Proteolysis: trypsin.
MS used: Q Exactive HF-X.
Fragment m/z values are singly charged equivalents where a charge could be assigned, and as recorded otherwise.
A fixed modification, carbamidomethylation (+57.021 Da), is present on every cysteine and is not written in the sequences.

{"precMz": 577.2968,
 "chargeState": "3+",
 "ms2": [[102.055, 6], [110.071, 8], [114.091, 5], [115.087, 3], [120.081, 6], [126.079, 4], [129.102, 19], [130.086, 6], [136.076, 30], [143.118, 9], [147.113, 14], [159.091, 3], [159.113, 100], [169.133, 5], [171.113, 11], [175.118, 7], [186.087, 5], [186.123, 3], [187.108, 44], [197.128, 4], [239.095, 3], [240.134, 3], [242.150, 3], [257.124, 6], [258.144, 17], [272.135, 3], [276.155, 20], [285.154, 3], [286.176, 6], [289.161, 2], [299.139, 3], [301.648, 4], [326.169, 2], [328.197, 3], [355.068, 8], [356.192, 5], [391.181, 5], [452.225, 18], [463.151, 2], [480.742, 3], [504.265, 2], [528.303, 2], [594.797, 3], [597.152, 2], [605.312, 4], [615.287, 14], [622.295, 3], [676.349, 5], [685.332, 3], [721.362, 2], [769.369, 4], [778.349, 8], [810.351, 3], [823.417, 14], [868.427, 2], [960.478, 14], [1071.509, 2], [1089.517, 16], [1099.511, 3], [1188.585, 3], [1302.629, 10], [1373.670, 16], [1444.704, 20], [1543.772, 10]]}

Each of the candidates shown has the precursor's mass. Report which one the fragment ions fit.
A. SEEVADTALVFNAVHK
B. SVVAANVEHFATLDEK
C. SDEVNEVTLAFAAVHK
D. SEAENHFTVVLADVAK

Answer: B

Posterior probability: 99%
Marked peaks: 102.055 is Imm-E; 110.071 is Imm-H; 120.081 is Imm-F; 129.102 is y1-H2O; 130.086 is y1-NH3; 143.118 is VA-CO internal; 147.113 is y1; 159.113 is a2; 171.113 is VA internal; 186.087 is AN internal; 187.108 is b2; 242.150 is VAA internal; 257.124 is AAN internal; 258.144 is y2-H2O; 276.155 is y2; 285.154 is ANV internal; 286.176 is b3; 356.192 is VAAN internal; 391.181 is y3; 480.742 is y8++; 504.265 is y4; 594.797 is y10++; 605.312 is y5; 676.349 is y6; 823.417 is y7; 960.478 is y8; 1071.509 is y9-H2O; 1089.517 is y9; 1188.585 is y10; 1302.629 is y11; 1373.670 is y12; 1444.704 is y13; 1543.772 is y14